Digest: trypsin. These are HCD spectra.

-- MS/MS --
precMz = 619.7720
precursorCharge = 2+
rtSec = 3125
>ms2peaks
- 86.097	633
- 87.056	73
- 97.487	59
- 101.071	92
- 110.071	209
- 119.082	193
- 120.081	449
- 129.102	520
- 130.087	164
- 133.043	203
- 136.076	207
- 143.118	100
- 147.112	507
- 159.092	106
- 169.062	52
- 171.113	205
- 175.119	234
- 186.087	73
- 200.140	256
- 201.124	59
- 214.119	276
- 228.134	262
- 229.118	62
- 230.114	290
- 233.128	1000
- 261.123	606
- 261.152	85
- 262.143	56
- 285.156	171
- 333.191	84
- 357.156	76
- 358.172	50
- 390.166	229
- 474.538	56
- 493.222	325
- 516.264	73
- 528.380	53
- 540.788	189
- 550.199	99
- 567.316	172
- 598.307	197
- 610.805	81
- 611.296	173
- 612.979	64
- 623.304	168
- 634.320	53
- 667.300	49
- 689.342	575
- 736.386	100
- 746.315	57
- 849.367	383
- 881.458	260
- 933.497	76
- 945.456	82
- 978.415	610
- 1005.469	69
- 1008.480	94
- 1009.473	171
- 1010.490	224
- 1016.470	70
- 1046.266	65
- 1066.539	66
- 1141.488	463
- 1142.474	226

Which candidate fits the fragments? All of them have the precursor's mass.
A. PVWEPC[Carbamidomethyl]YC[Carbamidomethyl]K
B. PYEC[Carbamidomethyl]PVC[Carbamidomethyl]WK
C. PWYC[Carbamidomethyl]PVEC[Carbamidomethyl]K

B
Per candidate, the matched b and y ions number 2 for A, 11 for B and 2 for C.

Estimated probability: 0.99
Annotated peaks:
- y1-18, 129.102
- y1-17, 130.087
- C(cam) immonium, 133.043
- Y immonium, 136.076
- y1, 147.112
- W immonium, 159.092
- a2, 233.128
- b2, 261.123
- y2, 333.191
- C[Carbamidomethyl]PV internal, 357.156
- b3, 390.166
- y3, 493.222
- b4, 550.199
- y5, 689.342
- b6, 746.315
- y6, 849.367
- y7, 978.415
- y8, 1141.488